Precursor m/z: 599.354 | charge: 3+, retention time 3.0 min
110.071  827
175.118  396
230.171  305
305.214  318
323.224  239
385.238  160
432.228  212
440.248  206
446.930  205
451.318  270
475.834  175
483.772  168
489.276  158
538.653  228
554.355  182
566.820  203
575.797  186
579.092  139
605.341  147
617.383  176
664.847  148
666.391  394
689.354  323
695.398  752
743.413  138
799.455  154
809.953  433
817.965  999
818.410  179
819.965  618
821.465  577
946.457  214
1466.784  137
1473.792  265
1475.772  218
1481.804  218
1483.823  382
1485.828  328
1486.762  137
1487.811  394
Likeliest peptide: (tmtpro)-K(tmtpro)LQEAESNLR
Confidence in the match: fairly confident, 90%
Other possibilities: nothing close
Modifications: a TMTpro tag on the N-terminus and a TMTpro tag on K1 | Cleavages seen: 4 of 9 | Species: Homo sapiens | Precursor neutral mass: 1795.040 Da
Peak identities:
110.071  827 = unassigned
175.118  396 = y1
230.171  305 = unassigned
305.214  318 = tag ion
323.224  239 = unassigned
385.238  160 = unassigned
432.228  212 = unassigned
440.248  206 = unassigned
446.930  205 = unassigned
451.318  270 = unassigned
475.834  175 = unassigned
483.772  168 = unassigned
489.276  158 = y4
538.653  228 = unassigned
554.355  182 = b4^2
566.820  203 = unassigned
575.797  186 = unassigned
579.092  139 = unassigned
605.341  147 = unassigned
617.383  176 = unassigned
664.847  148 = unassigned
666.391  394 = unassigned
689.354  323 = y6
695.398  752 = unassigned
743.413  138 = unassigned
799.455  154 = unassigned
809.953  433 = unassigned
817.965  999 = unassigned
818.410  179 = unassigned
819.965  618 = unassigned
821.465  577 = unassigned
946.457  214 = y8
1466.784  137 = unassigned
1473.792  265 = unassigned
1475.772  218 = unassigned
1481.804  218 = unassigned
1483.823  382 = unassigned
1485.828  328 = unassigned
1486.762  137 = unassigned
1487.811  394 = unassigned

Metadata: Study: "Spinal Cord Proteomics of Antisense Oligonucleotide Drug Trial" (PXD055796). Sample origin: Homo sapiens. The sample: run type: fraction series; material: spinal cord tissue; extract: high-pH reversed-phase peptide fraction; fraction: 87. The sample was digested using trypsin. MS/MS on Orbitrap Astral, fragmentation by HCD.